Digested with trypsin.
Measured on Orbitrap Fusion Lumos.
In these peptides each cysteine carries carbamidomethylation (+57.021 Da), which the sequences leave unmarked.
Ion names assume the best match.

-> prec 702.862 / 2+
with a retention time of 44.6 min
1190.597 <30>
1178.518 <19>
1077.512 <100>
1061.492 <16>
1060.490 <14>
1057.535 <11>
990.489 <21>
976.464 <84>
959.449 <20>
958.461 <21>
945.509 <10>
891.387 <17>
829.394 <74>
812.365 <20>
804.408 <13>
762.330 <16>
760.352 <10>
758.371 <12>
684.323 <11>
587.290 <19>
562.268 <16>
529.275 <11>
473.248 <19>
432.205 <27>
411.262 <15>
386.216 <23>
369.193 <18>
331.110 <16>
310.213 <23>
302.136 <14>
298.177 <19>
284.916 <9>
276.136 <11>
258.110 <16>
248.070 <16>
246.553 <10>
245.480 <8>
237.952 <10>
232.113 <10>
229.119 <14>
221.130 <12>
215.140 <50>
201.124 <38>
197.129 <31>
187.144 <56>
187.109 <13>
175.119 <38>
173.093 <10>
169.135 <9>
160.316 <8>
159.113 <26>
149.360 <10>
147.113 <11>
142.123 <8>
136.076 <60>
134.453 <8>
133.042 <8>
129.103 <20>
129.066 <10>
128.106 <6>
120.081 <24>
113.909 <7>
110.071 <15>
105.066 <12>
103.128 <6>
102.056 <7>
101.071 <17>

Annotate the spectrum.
{"y1 +R": 175.119, "y3 +PN": 386.216, "y4 +S": 473.248, "y5 +N": 587.290, "y7 +QN": 829.394, "y8 +F": 976.464, "y9 +T": 1077.512, "y10 +I": 1190.597, "b2 +LT": 215.140, "y3-NH3": 369.193, "y7-NH3": 812.365, "y8-H2O": 958.461, "y9-NH3": 1060.490, "b2-H2O": 197.129, "b3-H2O": 310.213, "b4-H2O": 411.262, "a2": 187.144, "int FQ": 276.136, "Q immonium": 101.071, "F immonium": 120.081, "y9-NH3 iso1": 1061.492}

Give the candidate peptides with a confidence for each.
LTITFQNNSPNR
Confidence in the match: 99%
Also possible: none

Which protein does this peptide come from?
Coagulation factor XIII A chain (F13A1, A0A6J2DP54), residues 536 to 547.

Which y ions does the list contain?
y1, y3, y4, y5, y7, y8, y9 and y10.